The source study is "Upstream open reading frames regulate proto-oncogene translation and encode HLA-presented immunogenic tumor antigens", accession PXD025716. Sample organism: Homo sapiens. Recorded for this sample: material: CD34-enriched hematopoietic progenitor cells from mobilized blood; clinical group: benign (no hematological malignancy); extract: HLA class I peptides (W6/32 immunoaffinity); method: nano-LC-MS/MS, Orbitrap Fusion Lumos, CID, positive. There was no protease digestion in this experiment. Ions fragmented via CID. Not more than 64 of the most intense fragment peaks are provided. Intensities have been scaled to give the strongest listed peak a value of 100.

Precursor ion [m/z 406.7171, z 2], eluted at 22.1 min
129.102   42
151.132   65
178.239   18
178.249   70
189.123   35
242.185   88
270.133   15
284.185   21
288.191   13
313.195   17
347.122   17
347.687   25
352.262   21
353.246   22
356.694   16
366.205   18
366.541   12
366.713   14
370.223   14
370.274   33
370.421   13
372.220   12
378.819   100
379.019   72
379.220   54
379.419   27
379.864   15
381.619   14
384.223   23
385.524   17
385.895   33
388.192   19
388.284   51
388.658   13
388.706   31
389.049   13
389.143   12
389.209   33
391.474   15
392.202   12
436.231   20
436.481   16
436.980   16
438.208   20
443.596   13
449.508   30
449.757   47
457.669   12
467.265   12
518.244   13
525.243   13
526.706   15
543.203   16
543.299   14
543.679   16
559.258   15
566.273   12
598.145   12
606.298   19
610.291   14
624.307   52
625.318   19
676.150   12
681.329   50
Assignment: THQASVGL - highly likely
Intensity explained: 12% | Bond coverage: 4 of 7 | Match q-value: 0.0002 | Protein match: Calcium-regulated heat-stable protein 1 (CARHSP1, Q9Y2V2) | Measured neutral mass: 811.420 Da | Order not shown by the fragments: T1-A4
Fragment matches:
mz,ion
189.123,y2
288.191,y3
438.208,b4
525.243,b5
606.298,b6-H2O
624.307,b6
681.329,b7